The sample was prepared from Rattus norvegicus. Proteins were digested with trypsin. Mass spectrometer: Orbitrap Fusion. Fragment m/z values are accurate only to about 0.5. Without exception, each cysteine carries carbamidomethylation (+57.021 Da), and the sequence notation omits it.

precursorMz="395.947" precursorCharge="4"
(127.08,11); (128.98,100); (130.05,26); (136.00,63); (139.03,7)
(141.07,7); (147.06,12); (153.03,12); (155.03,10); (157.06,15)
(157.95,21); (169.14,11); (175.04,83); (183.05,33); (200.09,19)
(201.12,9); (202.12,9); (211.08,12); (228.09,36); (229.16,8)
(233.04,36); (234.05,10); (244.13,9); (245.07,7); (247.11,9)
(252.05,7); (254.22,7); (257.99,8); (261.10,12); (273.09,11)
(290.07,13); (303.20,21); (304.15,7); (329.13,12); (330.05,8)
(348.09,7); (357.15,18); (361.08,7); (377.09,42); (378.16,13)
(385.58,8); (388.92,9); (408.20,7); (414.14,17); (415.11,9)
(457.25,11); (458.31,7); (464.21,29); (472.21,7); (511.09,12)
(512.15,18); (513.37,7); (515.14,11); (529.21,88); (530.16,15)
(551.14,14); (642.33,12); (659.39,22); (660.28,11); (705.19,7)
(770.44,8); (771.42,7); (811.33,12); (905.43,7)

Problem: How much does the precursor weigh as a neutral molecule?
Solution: Result 1579.759 Da; calc: (m/z − 1.00728) × 4.

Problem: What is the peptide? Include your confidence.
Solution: RAEGDIKPYSSSDR 0.99

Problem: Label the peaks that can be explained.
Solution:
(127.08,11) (none); (128.98,100) (a1+); (130.05,26) (none); (136.00,63) (immonium Y); (139.03,7) (none)
(141.07,7) (none); (147.06,12) (none); (153.03,12) (none); (155.03,10) (none); (157.06,15) (y1-H2O+)
(157.95,21) (none); (169.14,11) (none); (175.04,83) (y1+); (183.05,33) (none); (200.09,19) (a2+)
(201.12,9) (none); (202.12,9) (none); (211.08,12) (b2-NH3+); (228.09,36) (b2+); (229.16,8) (none)
(233.04,36) (none); (234.05,10) (none); (244.13,9) (none); (245.07,7) (none); (247.11,9) (none)
(252.05,7) (none); (254.22,7) (none); (257.99,8) (none); (261.10,12) (none); (273.09,11) (y2-NH3+)
(290.07,13) (y2+); (303.20,21) (none); (304.15,7) (none); (329.13,12) (a3+); (330.05,8) (none)
(348.09,7) (none); (357.15,18) (b3+); (361.08,7) (none); (377.09,42) (y3+); (378.16,13) (y3+ 13C)
(385.58,8) (b7++); (388.92,9) (none); (408.20,7) (none); (414.14,17) (b4+); (415.11,9) (none)
(457.25,11) (none); (458.31,7) (none); (464.21,29) (y4+); (472.21,7) (none); (511.09,12) (none)
(512.15,18) (b5-NH3+); (513.37,7) (none); (515.14,11) (none); (529.21,88) (b5+); (530.16,15) (b5+ 13C)
(551.14,14) (y5+); (642.33,12) (b6+); (659.39,22) (none); (660.28,11) (none); (705.19,7) (none)
(770.44,8) (b7+); (771.42,7) (none); (811.33,12) (y7+); (905.43,7) (none)

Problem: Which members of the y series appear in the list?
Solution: y1, y2, y3, y4, y5 and y7.

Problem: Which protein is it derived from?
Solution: Alpha-tubulin N-acetyltransferase 1 (Atat1, Q6MG11), residues 227 to 240.

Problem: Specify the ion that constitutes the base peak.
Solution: That's a1+ at m/z 128.98, in other words the first residue (R), charge 1+, minus CO.